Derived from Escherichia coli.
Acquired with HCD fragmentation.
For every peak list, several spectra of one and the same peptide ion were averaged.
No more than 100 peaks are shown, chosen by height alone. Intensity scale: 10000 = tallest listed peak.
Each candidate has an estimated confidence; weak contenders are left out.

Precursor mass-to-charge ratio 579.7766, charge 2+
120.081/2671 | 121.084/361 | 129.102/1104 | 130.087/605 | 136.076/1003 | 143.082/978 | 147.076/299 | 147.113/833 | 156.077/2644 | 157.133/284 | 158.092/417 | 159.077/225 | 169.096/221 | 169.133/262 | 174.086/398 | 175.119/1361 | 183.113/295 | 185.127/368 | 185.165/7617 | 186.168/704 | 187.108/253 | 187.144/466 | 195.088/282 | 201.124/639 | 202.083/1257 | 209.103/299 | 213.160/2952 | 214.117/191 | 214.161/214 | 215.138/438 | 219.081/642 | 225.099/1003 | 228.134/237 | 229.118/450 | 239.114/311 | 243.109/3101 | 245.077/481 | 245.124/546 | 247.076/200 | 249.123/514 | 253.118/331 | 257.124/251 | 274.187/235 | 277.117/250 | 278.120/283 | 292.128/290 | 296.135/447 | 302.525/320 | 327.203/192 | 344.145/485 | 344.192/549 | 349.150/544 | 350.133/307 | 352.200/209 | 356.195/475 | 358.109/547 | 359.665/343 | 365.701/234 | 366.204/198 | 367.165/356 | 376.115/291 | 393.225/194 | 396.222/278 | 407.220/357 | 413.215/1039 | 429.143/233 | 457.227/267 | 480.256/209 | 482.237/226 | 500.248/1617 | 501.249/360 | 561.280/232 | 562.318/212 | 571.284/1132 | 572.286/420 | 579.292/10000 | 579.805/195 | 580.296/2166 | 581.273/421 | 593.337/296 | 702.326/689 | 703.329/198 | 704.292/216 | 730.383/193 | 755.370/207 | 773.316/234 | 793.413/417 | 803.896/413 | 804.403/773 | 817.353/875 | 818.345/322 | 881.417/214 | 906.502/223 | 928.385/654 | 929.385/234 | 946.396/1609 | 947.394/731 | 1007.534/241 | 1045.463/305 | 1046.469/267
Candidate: IVEDMASGLSH
Estimated confidence: high
Not ruled out: none
Mods: none
Chemical formula: C48H79N13O18S
Monoisotopic mass: 1157.5387 Da
Share of listed intensity explained: 46%
Assignments:
- 156.08: y1
- 159.08: int. AS
- 183.11: int. LS-H2O
- 185.17: a2
- 186.17: a2 isotope
- 201.12: int. LS
- 213.16: b2
- 214.16: b2 isotope
- 219.08: int. DM-CO
- 225.10: y2-H2O
- 229.12: int. VE
- 243.11: y2
- 245.08: int. ED
- 247.08: int. DM
- 344.15: int. VED
- 356.20: y3
- 358.11: int. EDM-H2O
- 376.12: int. EDM
- 413.22: y4
- 457.23: b4
- 482.24: y5-H2O
- 500.25: y5
- 501.25: y5 isotope
- 571.28: y6
- 572.29: y6 isotope
- 702.33: y7
- 703.33: y7 isotope
- 817.35: y8
- 818.35: y8 isotope
- 928.39: y9-H2O
- 929.39: y9-H2O isotope
- 946.40: y9
- 947.39: y9 isotope
- 1045.46: y10
- 1046.47: y10 isotope